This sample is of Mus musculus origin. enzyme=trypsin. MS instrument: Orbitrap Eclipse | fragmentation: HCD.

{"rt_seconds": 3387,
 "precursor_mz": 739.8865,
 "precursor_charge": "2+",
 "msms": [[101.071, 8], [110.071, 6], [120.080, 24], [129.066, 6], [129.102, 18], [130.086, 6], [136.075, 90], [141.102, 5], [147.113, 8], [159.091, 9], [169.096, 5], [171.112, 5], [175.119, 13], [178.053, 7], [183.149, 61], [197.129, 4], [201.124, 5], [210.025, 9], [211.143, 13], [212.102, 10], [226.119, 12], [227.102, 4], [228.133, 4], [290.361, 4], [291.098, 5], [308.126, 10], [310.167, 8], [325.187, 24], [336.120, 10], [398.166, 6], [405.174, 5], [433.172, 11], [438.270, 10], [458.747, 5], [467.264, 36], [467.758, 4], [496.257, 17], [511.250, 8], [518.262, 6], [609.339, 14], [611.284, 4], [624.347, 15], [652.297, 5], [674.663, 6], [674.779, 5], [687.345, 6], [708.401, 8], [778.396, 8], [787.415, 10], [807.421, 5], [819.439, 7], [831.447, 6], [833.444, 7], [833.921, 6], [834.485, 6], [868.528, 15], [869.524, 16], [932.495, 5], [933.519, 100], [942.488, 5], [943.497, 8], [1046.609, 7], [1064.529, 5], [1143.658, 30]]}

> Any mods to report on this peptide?
Yes, the peptide carries deamidation on N1.

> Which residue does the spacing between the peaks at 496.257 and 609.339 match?
Spacing 113.082 -> leucine or isoleucine (L/I), residue mass 113.084.

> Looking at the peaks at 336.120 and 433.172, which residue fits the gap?
The gap is 97.052, which matches proline (P), residue mass 97.053.

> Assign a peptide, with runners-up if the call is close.
  N(+0.98)GYPIPQVLWYK - 98%

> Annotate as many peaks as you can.
101.071 is Imm-Q; 129.102 is y1-H2O; 130.086 is y1-NH3; 136.075 is Imm-Y; 147.113 is y1; 159.091 is Imm-W; 183.149 is internal PI-CO; 211.143 is internal PI; 226.119 is internal PQ; 228.133 is internal QV; 308.126 is a3; 325.187 is internal PQV; 336.120 is b3; 433.172 is b4; 438.270 is internal IPQV; 458.747 is y7-NH3(2+); 467.264 is y7(2+); 496.257 is y3; 609.339 is y4; 624.347 is internal PQVLW; 787.415 is internal PQVLWY; 819.439 is y6-NH3; 933.519 is y7; 1046.609 is y8; 1143.658 is y9

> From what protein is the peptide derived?
Cell surface glycoprotein MUC18 (Mcam, Q8R2Y2), residues 167 to 178.